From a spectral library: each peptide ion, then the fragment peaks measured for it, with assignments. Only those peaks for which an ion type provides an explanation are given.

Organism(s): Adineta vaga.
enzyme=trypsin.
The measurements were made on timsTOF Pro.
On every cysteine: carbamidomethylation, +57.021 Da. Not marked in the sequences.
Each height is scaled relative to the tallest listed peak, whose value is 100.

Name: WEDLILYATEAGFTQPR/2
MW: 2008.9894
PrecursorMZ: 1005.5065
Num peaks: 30
272.173 8 y2
316.130 11 b2
358.164 7 internal EDL
400.230 13 y3
431.157 43 b3
455.287 6 internal DLIL
471.245 18 internal EDLI
501.279 20 y4
516.247 26 a4
544.242 77 b4
629.331 42 a5
648.346 17 y5
657.326 95 b5
705.369 63 y6
742.413 20 a6
752.402 5 b6-H2O
770.409 50 b6
776.405 65 y7
905.450 33 y8
905.477 6 a7
933.474 28 b7
1077.534 100 y10
1105.554 9 b9
1216.587 6 b10-H2O
1234.598 7 b10
1240.596 72 y11
1305.639 10 b11
1335.668 4 y12-H2O
1353.680 57 y12
1466.763 8 y13
Confidence: confident, 99%